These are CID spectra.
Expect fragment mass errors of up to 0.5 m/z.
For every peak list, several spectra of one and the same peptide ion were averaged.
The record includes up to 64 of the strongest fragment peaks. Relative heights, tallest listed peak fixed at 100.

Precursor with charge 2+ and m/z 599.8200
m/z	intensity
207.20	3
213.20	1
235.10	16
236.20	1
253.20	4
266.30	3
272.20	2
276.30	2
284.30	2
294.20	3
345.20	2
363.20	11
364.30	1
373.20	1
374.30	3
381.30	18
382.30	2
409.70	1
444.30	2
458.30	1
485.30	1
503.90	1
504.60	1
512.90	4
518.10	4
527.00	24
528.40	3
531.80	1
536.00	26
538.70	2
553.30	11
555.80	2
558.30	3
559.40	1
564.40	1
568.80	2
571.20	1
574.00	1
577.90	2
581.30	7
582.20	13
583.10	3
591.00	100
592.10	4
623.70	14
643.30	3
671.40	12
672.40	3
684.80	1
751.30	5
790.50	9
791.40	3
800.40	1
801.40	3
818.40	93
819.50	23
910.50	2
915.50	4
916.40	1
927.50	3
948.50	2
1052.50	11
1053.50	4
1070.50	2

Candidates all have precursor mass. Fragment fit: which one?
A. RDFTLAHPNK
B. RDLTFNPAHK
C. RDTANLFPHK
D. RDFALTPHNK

Answer: C, RDTANLFPHK.

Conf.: firm, 99%
Peaks accounted for:
- 266.30: y2-18
- 363.20: y3-18
- 381.30: y3
- 382.30: y3 M+1
- 527.00: b9^2
- 528.40: y4
- 558.30: b5
- 559.40: b5 M+1
- 591.00: precursor-18^2
- 643.30: a6
- 671.40: b6
- 672.40: b6 M+1
- 790.50: a7
- 801.40: b7-17
- 818.40: b7
- 819.50: b7 M+1
- 910.50: y8-17
- 915.50: b8
- 916.40: b8 M+1
- 927.50: y8
- 1052.50: b9
- 1053.50: b9 M+1